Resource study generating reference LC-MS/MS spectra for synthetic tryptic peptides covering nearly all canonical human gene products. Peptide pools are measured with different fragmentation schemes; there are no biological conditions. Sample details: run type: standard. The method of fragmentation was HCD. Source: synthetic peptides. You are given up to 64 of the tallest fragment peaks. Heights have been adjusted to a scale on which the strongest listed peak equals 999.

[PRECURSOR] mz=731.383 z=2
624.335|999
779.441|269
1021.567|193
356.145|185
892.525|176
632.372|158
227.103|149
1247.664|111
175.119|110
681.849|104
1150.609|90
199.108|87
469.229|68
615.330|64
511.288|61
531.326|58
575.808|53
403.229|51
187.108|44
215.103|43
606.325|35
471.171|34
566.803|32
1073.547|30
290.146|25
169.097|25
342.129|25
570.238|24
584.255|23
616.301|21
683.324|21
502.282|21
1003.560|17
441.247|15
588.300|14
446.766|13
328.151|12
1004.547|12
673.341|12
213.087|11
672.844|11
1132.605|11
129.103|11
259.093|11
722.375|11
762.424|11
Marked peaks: 175.119 y1 +R, 290.146 y2 +D, 403.229 y3 +L, 531.326 y4 +K, 632.372 y5 +T, 779.441 y6 +F, 892.525 y7 +L, 446.766 y7^2, 1021.567 y8 +E, 511.288 y8^2, 1150.609 y9 +E, 575.808 y9^2, 1247.664 y10 +P, 624.335 y10^2, 681.849 y11^2 +D, 215.103 b2 +VD, 570.238 b5 +PEE, 683.324 b6 +L, 1003.560 y8-H2O, 1004.547 y8-NH3, 502.282 y8-H2O^2, 1132.605 y9-H2O, 566.803 y9-H2O^2, 615.330 y10-H2O^2, 672.844 y11-H2O^2, 673.341 y11-NH3^2, 187.108 a2, 722.375 parent-H2O^2, 199.108 int(PE-CO), 213.087 int(DP), 227.103 int(PE), 259.093 int(EE), 342.129 int(DPE), 356.145 int(PEE), 469.229 int(PEEL), 471.171 int(DPEE), 616.301 int(PEELF)
Candidate: VDPEELFTKLDR
Match probability: 0.99
Not ruled out: none close
PTMs: none
Matched intensity: 95%
Backbone bonds with an ion: 11 of 11